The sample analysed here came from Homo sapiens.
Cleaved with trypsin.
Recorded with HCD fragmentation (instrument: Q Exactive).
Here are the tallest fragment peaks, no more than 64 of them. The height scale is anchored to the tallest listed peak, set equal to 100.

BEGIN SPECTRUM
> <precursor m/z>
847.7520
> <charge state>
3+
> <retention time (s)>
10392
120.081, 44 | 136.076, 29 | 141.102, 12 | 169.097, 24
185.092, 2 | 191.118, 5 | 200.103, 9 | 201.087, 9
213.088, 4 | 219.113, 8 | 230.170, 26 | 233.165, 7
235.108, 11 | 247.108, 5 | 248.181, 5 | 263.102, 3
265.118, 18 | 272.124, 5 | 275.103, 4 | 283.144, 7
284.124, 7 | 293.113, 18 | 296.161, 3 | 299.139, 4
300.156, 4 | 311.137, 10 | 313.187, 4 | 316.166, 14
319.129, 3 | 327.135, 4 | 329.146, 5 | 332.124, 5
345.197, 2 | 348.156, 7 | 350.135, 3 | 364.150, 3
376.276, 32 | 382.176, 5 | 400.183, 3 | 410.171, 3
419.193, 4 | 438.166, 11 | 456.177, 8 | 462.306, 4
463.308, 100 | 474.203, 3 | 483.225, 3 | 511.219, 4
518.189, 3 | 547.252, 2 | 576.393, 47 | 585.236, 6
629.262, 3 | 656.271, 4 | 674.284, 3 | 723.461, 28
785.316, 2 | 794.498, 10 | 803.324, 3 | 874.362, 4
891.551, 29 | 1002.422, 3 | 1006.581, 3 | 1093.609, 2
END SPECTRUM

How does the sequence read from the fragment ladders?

For precursor m/z 847.7520 and charge 3+: neutral mass 2540.234 Da.

y ladder as read from the C-terminus, with water plus a proton (19.018) as the base:
y1 376.276: +357.258 = K(+229.16)
y2 463.308: +87.032 = S
y3 576.393: +113.085 = L/I
y4 723.461: +147.068 = F
y5 794.498: +71.037 = A
y6 891.551: +97.053 = P
y7 1006.581: +115.030 = D
y8 1093.609: +87.028 = S
Subtracting the last y ion from MH+: 1447.63 = a gap of unknown composition

b ions: N-terminus first, starting mass one proton (1.007):
b2 293.113: +292.106 = possibly E + Y (order not shown)
b3 456.177: +163.064 = Y
b5 674.284: +218.107 = possibly A + F (order not shown)
b6 803.324: +129.040 = E
b7 874.362: +71.038 = A
b8 1002.422: +128.060 = Q

b 1002.422 plus y 1093.609 differs from the neutral mass plus two protons by 446.22 = a gap of unknown composition

Partial sequence: (292.106 Da)Y(218.107 Da)EAQ(446.22 Da)SDPAFLSK(+229.16). Mass does not tell L from I, so L stands for either.

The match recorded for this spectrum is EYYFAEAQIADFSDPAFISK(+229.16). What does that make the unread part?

292.106 = EY (calculated 292.106)
218.107 = FA (calculated 218.106)
446.22 = IADF (calculated 446.217)
Peptide mass: 2540.231 Da (calculated).

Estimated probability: 0.99
Identified fragments: 376.276 is y1, 463.308 is y2, 576.393 is y3, 723.461 is y4, 794.498 is y5, 891.551 is y6, 1006.581 is y7, 1093.609 is y8, 293.113 is b2, 456.177 is b3, 674.284 is b5, 803.324 is b6, 874.362 is b7, 1002.422 is b8, 275.103 is b2-H2O, 438.166 is b3-H2O, 585.236 is b4-H2O, 656.271 is b5-H2O, 785.316 is b6-H2O, 265.118 is a2, 141.102 is PA-CO internal, 169.097 is PA internal, 185.092 is DP-CO internal, 191.118 is FA-CO internal, 200.103 is AQ internal, 201.087 is AE internal, 213.088 is DP internal, 219.113 is FA internal, 235.108 is FS internal, 263.102 is DF internal, 272.124 is AEA internal, 283.144 is YF-CO internal, 284.124 is DPA internal, 299.139 is YY-CO internal, 300.156 is IAD internal, 311.137 is YF internal, 313.187 is AQI internal, 316.166 is PAF internal, 327.135 is YY internal, 329.146 is EAQ internal, 332.124 is DFS-H2O internal, 348.156 is FAE internal, 350.135 is DFS internal, 382.176 is YFA internal, 400.183 is AEAQ internal, 419.193 is FAEA internal, 474.203 is YYF internal, 511.219 is YFAE internal, 120.081 is immonium F, 136.076 is immonium Y, 230.170 is tag ion